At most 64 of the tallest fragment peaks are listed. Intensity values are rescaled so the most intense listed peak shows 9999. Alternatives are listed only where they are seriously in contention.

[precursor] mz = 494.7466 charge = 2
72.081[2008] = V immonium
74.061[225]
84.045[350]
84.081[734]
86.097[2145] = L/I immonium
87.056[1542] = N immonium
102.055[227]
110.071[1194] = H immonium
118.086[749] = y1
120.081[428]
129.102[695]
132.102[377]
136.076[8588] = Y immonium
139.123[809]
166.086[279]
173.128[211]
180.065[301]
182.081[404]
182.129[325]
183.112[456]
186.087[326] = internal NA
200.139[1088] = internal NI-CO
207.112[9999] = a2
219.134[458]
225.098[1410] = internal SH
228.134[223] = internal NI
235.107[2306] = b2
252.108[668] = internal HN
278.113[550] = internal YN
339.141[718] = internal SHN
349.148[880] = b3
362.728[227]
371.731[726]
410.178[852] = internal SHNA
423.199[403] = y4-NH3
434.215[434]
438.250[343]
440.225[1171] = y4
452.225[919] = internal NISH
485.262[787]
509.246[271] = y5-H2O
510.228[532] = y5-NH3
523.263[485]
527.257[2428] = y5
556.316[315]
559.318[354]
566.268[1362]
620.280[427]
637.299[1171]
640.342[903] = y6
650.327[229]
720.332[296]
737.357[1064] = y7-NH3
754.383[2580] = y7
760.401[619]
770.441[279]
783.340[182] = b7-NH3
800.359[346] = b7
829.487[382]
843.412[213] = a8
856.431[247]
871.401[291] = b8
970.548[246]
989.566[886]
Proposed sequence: AYNISHNAV 0.99
PTMs: none
Monoisotopic mass: 987.4774 Da
Mass error: +1.3 ppm
Matched intensity: 74%
Backbone bonds with an ion: 6 of 8
Organism: Homo sapiens
Order taken from the database: A1-Y2, H6-N7

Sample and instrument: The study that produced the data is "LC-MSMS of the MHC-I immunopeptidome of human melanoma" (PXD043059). The analysed material came from Homo sapiens. Conditions of this sample: extract: MHC class I immunoprecipitated peptides. These peptides were analyzed without prior protease digestion. The experiment used orbitrap as its mass spectrometer.